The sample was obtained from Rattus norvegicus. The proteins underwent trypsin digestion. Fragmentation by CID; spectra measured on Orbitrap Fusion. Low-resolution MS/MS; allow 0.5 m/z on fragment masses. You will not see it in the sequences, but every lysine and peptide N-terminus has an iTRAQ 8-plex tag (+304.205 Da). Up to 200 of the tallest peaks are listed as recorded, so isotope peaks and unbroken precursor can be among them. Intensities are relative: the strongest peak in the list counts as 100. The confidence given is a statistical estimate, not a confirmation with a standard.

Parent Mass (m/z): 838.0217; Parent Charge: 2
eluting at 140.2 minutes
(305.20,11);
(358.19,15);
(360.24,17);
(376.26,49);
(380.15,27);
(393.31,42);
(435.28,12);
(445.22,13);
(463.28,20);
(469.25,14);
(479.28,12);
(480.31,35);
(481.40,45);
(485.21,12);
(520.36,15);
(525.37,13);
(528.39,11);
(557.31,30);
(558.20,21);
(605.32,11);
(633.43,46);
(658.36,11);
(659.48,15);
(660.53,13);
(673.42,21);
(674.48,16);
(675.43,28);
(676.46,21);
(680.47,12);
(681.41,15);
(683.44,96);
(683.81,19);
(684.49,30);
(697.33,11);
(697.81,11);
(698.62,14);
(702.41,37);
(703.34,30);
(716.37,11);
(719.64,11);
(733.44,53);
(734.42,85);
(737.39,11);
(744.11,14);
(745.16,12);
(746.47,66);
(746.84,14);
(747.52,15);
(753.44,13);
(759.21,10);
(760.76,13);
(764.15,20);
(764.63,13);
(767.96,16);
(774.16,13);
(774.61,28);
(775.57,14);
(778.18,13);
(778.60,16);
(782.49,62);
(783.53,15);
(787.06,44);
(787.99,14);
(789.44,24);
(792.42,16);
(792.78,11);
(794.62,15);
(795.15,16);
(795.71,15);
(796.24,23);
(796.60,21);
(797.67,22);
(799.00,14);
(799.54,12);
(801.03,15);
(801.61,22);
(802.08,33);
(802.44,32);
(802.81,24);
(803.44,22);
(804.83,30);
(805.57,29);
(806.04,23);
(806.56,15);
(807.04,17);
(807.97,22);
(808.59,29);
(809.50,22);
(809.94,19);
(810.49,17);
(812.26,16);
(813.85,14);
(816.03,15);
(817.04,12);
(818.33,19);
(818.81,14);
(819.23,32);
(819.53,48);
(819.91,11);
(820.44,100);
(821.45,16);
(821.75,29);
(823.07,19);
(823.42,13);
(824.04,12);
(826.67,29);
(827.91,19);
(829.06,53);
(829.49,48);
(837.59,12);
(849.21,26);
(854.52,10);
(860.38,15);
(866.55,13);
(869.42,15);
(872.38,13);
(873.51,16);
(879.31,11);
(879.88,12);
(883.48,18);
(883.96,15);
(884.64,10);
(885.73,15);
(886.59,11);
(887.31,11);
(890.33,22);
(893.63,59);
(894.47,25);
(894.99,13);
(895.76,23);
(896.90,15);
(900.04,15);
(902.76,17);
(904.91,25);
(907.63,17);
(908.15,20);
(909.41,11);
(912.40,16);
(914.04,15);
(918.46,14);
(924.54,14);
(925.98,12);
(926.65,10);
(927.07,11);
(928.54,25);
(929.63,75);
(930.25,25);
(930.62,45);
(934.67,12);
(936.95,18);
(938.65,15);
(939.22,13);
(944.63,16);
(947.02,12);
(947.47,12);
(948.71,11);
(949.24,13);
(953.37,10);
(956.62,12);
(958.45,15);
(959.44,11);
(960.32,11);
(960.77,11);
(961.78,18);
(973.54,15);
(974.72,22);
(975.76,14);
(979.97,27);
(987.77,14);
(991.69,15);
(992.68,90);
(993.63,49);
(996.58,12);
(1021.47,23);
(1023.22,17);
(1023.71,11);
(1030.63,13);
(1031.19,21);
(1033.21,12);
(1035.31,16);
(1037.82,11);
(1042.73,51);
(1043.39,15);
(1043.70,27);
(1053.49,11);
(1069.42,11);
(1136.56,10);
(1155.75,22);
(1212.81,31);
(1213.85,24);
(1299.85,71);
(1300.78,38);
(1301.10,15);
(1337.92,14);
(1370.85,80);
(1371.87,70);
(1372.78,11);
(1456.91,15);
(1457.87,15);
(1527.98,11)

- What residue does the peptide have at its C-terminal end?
  R (arginine).

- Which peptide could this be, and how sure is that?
  ASGLLFVPNILAR (confidence 99%)

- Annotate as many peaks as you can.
  376.26 = b1 | 435.28 = a2 | 463.28 = b2 | 520.36 = b3 | 633.43 = b4 | 683.44 = y6 | 746.47 = b5 | 782.49 = y7 | 783.53 = y7 M+1 | 829.06 = precursor-H2O²⁺ | 893.63 = b6 | 894.47 = b6 M+1 | 929.63 = y8 | 992.68 = b7 | 993.63 = b7 M+1 | 1042.73 = y9 | 1155.75 = y10 | 1212.81 = y11 | 1213.85 = y11 M+1 | 1299.85 = y12 | 1300.78 = y12 M+1